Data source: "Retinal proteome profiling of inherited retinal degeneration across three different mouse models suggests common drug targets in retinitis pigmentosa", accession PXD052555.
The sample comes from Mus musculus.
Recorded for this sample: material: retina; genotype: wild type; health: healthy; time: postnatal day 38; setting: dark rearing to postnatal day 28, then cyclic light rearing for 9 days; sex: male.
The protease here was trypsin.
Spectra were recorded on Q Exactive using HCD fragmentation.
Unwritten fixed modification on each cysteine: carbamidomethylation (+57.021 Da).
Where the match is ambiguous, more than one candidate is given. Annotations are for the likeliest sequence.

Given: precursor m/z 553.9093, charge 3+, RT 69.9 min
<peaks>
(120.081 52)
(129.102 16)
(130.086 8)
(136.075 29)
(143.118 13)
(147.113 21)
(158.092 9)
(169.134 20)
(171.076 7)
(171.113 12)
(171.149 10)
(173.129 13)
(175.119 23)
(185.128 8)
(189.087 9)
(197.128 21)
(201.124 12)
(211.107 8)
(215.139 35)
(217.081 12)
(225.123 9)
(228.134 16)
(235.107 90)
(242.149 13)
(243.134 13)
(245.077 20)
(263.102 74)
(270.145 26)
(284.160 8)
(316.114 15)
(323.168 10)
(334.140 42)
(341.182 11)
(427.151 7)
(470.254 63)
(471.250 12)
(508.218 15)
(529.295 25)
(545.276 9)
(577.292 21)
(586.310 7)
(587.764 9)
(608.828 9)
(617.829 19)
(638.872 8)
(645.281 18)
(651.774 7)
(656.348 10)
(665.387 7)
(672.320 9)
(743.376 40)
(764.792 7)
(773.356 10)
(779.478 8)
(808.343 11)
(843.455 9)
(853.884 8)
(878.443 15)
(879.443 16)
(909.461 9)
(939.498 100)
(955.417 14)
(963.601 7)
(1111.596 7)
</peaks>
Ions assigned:
y1 +K 147.113
y4 +SNC 508.218
y5 +H 645.281
y6 +Y 808.343
y7 +F 955.417
y10++ +EAF 651.774
b2 +LE 243.134
y1-H2O 129.102
y1-NH3 130.086
b2-H2O 225.123
a2 215.139
imm(F) 120.081
imm(Y) 136.075
Likeliest peptide: LEDEAFFYHSNCK
ID confidence: 99%
Runners-up: -
Chemical formula: C74H102N18O24S
Error: +1.5 ppm
Bonds covered: 7 of 12
Protein match: Thymocyte nuclear protein 1 (Thyn1, Q91YJ3)
Residues: 108-120
Neutral mass: 1658.706 Da
Residues whose order the peaks leave open: L1-E2, E4-F6, S10-C12
Likely interfering peptide: DFAVSTVPVSGSSHLR (3+, m/z 553.62): y1 175.119, b2 263.102, b3 334.140, y6 656.348, y7 743.376, y9 939.498